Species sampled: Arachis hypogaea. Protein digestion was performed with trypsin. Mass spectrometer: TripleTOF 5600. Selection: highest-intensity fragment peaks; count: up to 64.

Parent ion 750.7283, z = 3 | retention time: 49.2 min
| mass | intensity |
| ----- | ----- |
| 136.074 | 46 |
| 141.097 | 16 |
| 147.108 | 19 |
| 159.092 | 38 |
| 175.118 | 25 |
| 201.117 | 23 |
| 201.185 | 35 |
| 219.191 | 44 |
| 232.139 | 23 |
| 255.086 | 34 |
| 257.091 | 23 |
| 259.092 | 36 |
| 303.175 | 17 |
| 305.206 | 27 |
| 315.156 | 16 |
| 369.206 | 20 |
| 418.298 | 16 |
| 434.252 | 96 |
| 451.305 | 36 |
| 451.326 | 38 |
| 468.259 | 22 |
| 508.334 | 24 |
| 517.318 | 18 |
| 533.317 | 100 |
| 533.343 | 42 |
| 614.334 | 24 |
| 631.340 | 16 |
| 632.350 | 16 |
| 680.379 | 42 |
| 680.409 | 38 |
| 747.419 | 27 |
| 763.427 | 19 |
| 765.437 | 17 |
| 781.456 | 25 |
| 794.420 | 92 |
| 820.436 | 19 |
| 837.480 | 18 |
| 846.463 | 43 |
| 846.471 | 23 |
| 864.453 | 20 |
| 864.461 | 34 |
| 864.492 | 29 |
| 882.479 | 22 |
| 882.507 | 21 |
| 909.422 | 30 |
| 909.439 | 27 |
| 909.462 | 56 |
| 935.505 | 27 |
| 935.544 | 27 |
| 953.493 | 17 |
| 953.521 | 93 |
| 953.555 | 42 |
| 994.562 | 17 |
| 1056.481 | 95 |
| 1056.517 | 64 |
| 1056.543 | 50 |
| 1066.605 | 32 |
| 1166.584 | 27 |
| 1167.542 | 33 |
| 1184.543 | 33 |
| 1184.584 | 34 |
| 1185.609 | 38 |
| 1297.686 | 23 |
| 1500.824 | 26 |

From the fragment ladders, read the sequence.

The precursor is at m/z 750.7283, its charge is 3+, and its neutral mass is 2249.163 Da.

Starting from water plus a proton (19.018), the y series reads from the C-terminus:
y1 175.118: +156.100 = R
y2 232.139: +57.021 = G
y3 303.175: +71.036 = A
y5 517.318: +214.143 = a gap that could be L/I + T
y7 794.420: +277.102 = a gap that could be N + Y
y8 909.439: +115.019 = D
y9 1056.517: +147.078 = F
y10 1184.584: +128.067 = Q
Taking the last y ion from MH+ leaves 1065.59 = residues not identified by this step

Reading the b ions from the N-terminus, with a proton (1.007) as the start:
b1 434.252: +433.245 = E with the terminal +304.21
b2 533.317: +99.065 = V
b3 680.379: +147.062 = F
b5 882.479: +202.100 = maybe T + T
b6 953.521: +71.042 = A
b7 1066.605: +113.084 = L/I

From these steps alone: [iTRAQ8plex]-EVF[gap 202.100]ALQFD[gap 277.102][gap 214.143]AGR. L stands for leucine or isoleucine, which have the same mass.

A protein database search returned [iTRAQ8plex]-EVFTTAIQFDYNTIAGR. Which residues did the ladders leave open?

The gap of 202.100 is TT, calculated 202.095.
The gap of 277.102 is YN, calculated 277.106.
The gap of 214.143 is TI, calculated 214.132.
Calculated mass 2249.164 Da; observed 2249.163 Da.

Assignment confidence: 99%
Interpreted peaks: immonium Y 136.074, y1 175.118, y2 232.139, y3 303.175, b1 434.252, y5 517.318, b2 533.317, y6-NH3 614.334, y6 631.340, b3 680.379, b4-H2O 763.427, y7 794.420, b5-H2O 864.492, b5 882.479, y8 909.439, b6-H2O 935.505, b6 953.521, y9 1056.517, b7 1066.605, y10-NH3 1167.542, y10 1184.584